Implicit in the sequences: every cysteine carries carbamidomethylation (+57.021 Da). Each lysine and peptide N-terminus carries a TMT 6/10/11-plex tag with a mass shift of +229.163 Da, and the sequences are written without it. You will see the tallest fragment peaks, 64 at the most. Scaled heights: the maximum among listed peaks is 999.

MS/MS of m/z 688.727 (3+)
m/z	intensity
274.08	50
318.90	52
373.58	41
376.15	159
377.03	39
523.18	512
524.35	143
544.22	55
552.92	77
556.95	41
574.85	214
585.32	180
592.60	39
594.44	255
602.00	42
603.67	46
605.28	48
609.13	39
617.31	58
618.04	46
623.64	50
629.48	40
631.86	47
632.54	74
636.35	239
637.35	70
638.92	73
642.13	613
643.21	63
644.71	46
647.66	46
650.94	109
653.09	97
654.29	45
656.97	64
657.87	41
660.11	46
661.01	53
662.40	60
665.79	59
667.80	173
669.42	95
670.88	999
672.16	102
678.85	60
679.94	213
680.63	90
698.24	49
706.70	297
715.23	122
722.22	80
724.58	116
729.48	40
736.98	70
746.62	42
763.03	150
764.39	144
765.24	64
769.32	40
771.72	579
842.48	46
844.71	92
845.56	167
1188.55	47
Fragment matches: no ion series assigned
Peptide call: no peptide assigned

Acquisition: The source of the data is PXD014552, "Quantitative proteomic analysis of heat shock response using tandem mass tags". This one is from Saccharomyces cerevisiae. Yeast proteome changes during the heat shock response were quantified with TMT 2-plex labelling to assess the precision of peptide-level quantitation using multinotch MS3. Each labelled mix combines two conditions, was fractionated by basic-pH reversed-phase chromatography, and was analysed as a series of fractions; three such experiments were run. Recorded for this sample: run type: fraction series; method: TMT 2-plex, multinotch SPS-MS3, Orbitrap Fusion; fraction: super-fraction 6. Fragment m/z values are accurate only to about 0.5.